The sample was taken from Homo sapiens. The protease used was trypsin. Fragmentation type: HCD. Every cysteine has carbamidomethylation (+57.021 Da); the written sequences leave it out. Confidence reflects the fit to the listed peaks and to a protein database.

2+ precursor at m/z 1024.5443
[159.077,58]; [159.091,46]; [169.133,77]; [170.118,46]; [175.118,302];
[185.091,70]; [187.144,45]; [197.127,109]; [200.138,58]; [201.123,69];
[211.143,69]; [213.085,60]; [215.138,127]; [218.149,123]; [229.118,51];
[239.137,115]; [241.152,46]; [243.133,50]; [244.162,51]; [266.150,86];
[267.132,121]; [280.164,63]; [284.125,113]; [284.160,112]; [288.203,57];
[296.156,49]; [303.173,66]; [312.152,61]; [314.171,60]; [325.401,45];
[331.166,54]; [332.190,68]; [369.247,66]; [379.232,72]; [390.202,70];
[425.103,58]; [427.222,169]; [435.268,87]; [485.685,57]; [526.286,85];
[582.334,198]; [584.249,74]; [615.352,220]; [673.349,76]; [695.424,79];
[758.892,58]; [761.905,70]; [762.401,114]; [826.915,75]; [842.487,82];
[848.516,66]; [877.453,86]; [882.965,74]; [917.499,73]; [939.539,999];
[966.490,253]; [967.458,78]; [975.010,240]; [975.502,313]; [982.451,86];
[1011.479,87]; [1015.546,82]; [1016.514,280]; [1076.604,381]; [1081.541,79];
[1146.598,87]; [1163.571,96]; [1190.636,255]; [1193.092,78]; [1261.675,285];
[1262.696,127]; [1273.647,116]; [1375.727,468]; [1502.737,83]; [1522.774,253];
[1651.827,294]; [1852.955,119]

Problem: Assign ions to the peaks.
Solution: 175.118 y1; 288.203 y2; 435.268 y3; 582.334 y4; 695.424 y5; 842.487 y6; 939.539 y7; 1076.604 y8; 1190.636 y9; 1261.675 y10; 1375.727 y11; 1522.774 y12; 761.905 y12^2; 1651.827 y13; 882.965 y14^2; 975.010 y16^2; 197.127 b2; 284.160 b3; 526.286 b5; 673.349 b6; 966.490 y16-NH3^2; 266.150 b3-H2O; 379.232 b4-H2O; 169.133 a2; 1015.546 precursor-H2O^2; 185.091 int PS; 201.123 int SI; 215.138 int IE-CO; 243.133 int IE; 390.202 int IEF; 762.401 y12^2 isotope

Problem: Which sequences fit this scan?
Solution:
  VPSIEFNANHPFLFFIR - 0.99

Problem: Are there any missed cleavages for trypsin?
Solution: Missed sites: 0.

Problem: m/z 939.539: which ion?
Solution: The ion y7 accounts for m/z 939.539: the last 7 residues (PFLFFIR), charge 1+.

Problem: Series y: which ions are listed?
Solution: y1, y2, y3, y4, y5, y6, y7, y8, y9, y10, y11, y12, y13, y14 and y16.

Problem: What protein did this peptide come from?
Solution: Serpin B10 (SERPINB10, P48595), residues 365 to 381.